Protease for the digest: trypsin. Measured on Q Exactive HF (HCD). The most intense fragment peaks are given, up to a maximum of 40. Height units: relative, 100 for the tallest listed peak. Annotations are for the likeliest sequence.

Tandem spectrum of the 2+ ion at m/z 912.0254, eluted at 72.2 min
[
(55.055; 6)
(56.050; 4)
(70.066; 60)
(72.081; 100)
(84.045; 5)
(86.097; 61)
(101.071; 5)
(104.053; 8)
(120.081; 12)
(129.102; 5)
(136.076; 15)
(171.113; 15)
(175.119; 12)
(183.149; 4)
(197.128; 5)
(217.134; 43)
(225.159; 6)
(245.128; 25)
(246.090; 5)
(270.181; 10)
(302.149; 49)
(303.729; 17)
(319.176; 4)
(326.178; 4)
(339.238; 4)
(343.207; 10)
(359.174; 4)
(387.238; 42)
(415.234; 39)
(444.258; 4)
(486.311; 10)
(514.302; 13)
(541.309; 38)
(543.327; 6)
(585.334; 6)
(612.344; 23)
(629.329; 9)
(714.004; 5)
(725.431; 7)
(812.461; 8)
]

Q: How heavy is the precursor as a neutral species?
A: First m/z − 1.00728, then × 2: 1822.036 Da.

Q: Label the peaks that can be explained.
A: {"imm. P": 70.066, "imm. V": 72.081, "imm. L/I": 86.097, "imm. F": 120.081, "b2": 171.113, "y1": 175.119, "int(VP)": 197.128, "int(PF-CO)": 217.134, "int(PF)": 245.128, "b3": 270.181, "int(PFG)": 302.149, "y3-NH3": 326.178, "y3": 343.207, "int(PFGI)": 415.234, "y4": 444.258, "b5": 514.302, "y5": 541.309, "y6": 612.344, "int(PFGIVD)": 629.329, "y7": 725.431, "y8": 812.461}

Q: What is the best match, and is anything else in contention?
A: {"LGVPFGIVDLSLAPTPAR": "99%"}

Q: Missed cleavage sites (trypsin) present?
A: No missed cleavages.

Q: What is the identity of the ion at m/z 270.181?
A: m/z 270.181 is assigned as b3, that is, the first 3 residues (LGV), charge 1+.